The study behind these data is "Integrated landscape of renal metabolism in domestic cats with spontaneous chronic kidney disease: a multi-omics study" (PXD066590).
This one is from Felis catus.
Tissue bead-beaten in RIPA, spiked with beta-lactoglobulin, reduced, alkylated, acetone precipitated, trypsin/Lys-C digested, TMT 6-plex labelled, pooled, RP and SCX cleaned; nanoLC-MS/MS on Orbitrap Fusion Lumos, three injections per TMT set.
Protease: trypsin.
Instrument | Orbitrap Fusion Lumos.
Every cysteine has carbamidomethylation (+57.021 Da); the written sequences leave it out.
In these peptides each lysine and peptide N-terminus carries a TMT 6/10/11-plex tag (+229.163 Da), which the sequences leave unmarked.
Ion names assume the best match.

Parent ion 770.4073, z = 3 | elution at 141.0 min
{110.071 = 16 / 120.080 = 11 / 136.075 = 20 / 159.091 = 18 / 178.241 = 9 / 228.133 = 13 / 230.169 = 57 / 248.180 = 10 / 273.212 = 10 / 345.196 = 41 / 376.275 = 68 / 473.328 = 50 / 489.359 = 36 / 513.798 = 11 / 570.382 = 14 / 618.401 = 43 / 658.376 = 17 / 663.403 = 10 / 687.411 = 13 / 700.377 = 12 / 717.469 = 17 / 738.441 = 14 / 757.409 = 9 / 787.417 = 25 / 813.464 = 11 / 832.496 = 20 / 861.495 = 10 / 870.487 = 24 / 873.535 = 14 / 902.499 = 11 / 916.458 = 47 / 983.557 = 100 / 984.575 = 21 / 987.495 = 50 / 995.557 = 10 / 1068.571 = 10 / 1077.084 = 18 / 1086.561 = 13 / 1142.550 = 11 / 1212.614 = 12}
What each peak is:
376.275,y1
230.169,cleaved tag
987.495,b6
916.458,b5
618.401,y3
489.359,y2
787.417,b4
832.496,y5
136.075,immonium Y
159.091,immonium W
658.376,b3
717.469,y4
1086.561,b7
995.557,y6
Proposed sequence: WIEEEAVNGGYDVEIK (0.99)
Mods: only the fixed ones
Elemental formula: C99[13C]8H163N21[15N]2O33
Mass error: +0.3 ppm
Share of listed intensity explained: 47%
Cleavages seen: 11 of 15
Neutral mass: 2308.200 Da
Probable second peptide in the scan: DPFPALRPEANPLTWK/3 at m/z 770.77, with y3 663.403, b5 757.409, b6 870.487, y5 873.535